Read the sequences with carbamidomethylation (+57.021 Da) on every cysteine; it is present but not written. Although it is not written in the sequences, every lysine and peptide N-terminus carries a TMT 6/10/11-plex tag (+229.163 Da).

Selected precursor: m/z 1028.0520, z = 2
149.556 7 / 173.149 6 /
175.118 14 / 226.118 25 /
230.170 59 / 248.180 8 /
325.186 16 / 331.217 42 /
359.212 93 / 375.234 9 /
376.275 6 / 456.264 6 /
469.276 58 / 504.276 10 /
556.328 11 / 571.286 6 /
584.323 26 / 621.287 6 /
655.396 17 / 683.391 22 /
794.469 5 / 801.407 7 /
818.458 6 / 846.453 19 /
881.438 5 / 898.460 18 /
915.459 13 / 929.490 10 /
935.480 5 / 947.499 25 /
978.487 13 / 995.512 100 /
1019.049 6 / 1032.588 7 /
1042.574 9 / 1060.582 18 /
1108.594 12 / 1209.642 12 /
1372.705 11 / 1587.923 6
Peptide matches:
  EPQVYTLPPPAEELSR	99%
Modifications: only the fixed ones; Molecular formula: C90[13C]4H148N21[15N]O29; Calculated monoisotopic mass: 2054.0887 Da; Precursor mass error: +0.4 ppm; Explained intensity: 84%; Bonds covered: 12 of 15; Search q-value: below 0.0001; Measured neutral mass: 2054.089 Da; Residues the ladder does not order: P10-E12, L14-S15
Ions assigned:
149.556 7 [none] / 173.149 6 [none] /
175.118 14 [y1+] / 226.118 25 [PQ internal] /
230.170 59 [tag ion] / 248.180 8 [none] /
325.186 16 [PQV internal] / 331.217 42 [a1+] /
359.212 93 [b1+] / 375.234 9 [y3+] /
376.275 6 [none] / 456.264 6 [b2+] /
469.276 58 [none] / 504.276 10 [y4+] /
556.328 11 [a3+] / 571.286 6 [none] /
584.323 26 [b3+] / 621.287 6 [PPPAEE internal] /
655.396 17 [a4+] / 683.391 22 [b4+] /
794.469 5 [none] / 801.407 7 [y7+] /
818.458 6 [a5+] / 846.453 19 [b5+] /
881.438 5 [y8-NH3+] / 898.460 18 [y8+] /
915.459 13 [none] / 929.490 10 [b6-H2O+] /
935.480 5 [none] / 947.499 25 [b6+] /
978.487 13 [y9-NH3+] / 995.512 100 [y9+] /
1019.049 6 [prec-H2O++] / 1032.588 7 [a7+] /
1042.574 9 [b7-H2O+] / 1060.582 18 [b7+] /
1108.594 12 [y10+] / 1209.642 12 [y11+] /
1372.705 11 [y12+] / 1587.923 6 [none]

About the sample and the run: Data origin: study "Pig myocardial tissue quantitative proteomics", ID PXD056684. Sample from Sus scrofa domesticus. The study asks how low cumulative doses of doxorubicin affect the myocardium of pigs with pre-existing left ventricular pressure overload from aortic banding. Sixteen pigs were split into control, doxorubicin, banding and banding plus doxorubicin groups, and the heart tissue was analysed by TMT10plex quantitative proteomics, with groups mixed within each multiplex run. Sample details: strain: Large White; material: myocardial tissue. The proteins underwent trypsin digestion. Spectra from Orbitrap Fusion, fragmentation method HCD.